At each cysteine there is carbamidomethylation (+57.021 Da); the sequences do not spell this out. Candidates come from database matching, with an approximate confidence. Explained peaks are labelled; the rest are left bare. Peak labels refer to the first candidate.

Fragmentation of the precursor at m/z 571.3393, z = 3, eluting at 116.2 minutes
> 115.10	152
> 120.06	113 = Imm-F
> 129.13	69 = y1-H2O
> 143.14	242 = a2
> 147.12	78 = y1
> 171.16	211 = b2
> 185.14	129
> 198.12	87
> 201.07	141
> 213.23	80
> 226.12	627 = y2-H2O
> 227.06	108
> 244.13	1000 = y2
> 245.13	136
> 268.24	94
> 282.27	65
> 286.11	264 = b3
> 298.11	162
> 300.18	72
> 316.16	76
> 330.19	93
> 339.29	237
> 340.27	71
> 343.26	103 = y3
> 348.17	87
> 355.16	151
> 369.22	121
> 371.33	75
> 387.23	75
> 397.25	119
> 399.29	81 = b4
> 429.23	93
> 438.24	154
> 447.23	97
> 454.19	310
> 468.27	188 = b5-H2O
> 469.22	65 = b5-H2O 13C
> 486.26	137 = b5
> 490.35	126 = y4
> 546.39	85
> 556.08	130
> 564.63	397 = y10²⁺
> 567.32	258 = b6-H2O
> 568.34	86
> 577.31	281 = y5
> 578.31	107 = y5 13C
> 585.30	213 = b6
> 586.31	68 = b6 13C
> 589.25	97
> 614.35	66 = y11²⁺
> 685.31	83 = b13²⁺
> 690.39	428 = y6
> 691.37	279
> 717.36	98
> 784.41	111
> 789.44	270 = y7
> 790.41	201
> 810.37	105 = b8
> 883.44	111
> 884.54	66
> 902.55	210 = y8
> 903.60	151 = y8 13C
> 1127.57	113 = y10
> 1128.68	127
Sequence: VADLSVPQLVLSFVPK
Reliability: 0.99
Formula: C81H134N18O22 | Precursor mass error: +2.4 ppm | Cleavages seen: 13 of 15 | Neutral mass: 1710.996 Da | Stretches of unproven order: V1-A2, P7-Q8

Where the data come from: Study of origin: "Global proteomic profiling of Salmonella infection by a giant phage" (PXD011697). Sample source (organism): Salmonella phage SPN3US. Recorded for this sample: material: cells; medium: M9CA medium with glucose. The protein sample was treated with trypsin for digestion. The data come from Orbitrap Fusion Lumos. Expect fragment mass errors of up to 0.5 m/z.